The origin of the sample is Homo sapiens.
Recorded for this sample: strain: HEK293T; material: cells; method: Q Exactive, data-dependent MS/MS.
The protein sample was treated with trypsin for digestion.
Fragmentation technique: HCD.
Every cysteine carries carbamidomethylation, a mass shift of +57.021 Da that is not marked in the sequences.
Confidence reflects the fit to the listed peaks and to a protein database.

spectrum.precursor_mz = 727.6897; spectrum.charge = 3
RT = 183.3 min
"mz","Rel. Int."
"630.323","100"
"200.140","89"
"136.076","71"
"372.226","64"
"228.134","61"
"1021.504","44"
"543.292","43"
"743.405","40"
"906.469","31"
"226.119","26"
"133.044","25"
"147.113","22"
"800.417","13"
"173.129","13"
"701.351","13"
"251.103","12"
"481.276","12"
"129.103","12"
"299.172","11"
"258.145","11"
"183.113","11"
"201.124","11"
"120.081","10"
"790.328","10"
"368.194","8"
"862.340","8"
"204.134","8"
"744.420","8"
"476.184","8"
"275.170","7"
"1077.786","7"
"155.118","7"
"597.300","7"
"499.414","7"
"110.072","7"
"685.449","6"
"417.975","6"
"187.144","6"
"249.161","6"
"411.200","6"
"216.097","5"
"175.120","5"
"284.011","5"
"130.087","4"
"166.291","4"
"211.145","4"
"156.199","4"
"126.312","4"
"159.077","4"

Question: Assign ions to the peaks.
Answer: 147.113 y1 +K | 275.170 y2 +Q | 372.226 y3 +P | 543.292 y5 +GN | 630.323 y6 +S | 743.405 y7 +I | 906.469 y8 +Y | 1021.504 y9 +D | 228.134 b2 +NL | 299.172 b3 +A | 701.351 b7 | 800.417 b8 +V | 129.103 y1-H2O | 130.087 y1-NH3 | 258.145 y2-NH3 | 368.194 b4-H2O | 481.276 b5-H2O | 200.140 a2 | 159.077 int AS | 173.129 int SL-CO | 183.113 int SL-H2O | 201.124 int SL | 226.119 int PQ | 476.184 int CSID | 133.044 imm C(cam) | 136.076 imm Y

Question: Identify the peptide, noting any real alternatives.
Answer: NLASLSDVCSIDYISGNPQK (0.99)